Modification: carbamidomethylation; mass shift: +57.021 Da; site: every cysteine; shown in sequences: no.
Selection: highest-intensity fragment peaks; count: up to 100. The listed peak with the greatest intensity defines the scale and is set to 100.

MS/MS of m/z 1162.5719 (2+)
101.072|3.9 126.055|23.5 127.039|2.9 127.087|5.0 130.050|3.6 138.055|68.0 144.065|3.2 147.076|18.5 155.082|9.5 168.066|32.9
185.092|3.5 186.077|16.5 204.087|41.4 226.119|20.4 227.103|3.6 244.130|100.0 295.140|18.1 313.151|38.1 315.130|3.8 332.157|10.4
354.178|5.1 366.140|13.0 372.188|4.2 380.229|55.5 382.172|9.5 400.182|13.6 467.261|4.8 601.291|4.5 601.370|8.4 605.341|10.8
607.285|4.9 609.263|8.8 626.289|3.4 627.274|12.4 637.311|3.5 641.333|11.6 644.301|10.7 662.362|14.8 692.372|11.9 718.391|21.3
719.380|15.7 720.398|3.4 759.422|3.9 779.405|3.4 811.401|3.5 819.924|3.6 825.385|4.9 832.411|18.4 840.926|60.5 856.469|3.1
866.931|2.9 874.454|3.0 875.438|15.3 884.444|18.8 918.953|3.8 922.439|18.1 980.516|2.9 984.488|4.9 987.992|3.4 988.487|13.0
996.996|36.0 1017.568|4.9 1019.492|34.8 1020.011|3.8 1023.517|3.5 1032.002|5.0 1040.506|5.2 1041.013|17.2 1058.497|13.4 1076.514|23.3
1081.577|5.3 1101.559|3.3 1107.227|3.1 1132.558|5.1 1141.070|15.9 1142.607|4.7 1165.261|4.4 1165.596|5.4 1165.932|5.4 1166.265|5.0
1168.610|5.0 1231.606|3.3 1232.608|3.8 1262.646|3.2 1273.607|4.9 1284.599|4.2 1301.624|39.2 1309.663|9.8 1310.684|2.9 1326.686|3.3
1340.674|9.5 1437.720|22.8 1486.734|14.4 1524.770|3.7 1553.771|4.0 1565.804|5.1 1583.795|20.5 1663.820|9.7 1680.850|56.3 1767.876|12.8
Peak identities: {"y1": 147.076, "y2": 244.130, "y3": 372.188, "y8": 825.385, "y9": 922.439, "y10": 1019.492, "y11": 1076.514, "y13": 1301.624, "y15": 1486.734, "y16": 1583.795, "y17": 1680.850, "y17++": 840.926, "y18": 1767.876, "y18++": 884.444, "y20++": 996.996, "y21++": 1040.506, "b3": 332.157, "b6": 644.301, "b10": 1023.517, "b21++": 1041.013, "y1-NH3": 130.050, "y2-H2O": 226.119, "y2-NH3": 227.103, "y3-H2O": 354.178, "y13-NH3": 1284.599, "y17-NH3": 1663.820, "y17-NH3++": 832.411, "y18-H2O++": 875.438, "y20-H2O++": 987.992, "y20-NH3++": 988.487, "b3-NH3": 315.130, "b6-H2O": 626.289, "b6-NH3": 627.274, "b12-NH3": 1231.606, "b21-H2O++": 1032.002, "int. PG-CO": 127.087, "int. PG": 155.082, "int. SP": 185.092, "int. SPQ-H2O": 295.140, "int. SPQ": 313.151, "int. PPGK": 380.229, "int. SPQS": 400.182, "int. PPGKPQ": 605.341, "Q immonium": 101.072, "b12-NH3 13C": 1232.608}
Putative peptide: SR[Deamidated]SPQSPPGKPQGPPPQGGNQPQ
Match confidence: 99%
PTMs: citrullination on R2
Calculated monoisotopic mass: 2323.1305 Da
Explained intensity: 61%
Protein match: Basic salivary proline-rich protein 1 (PRB1, P04280)
Location: 270-292
Taxon: Homo sapiens

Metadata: The sample comes from Homo sapiens. Sample conditions: material: stimulated saliva; extract: LysC and trypsin digest; method: nano-LC C18 reversed phase, Q Exactive HF, top12 DDA HCD. Dissociation method: HCD.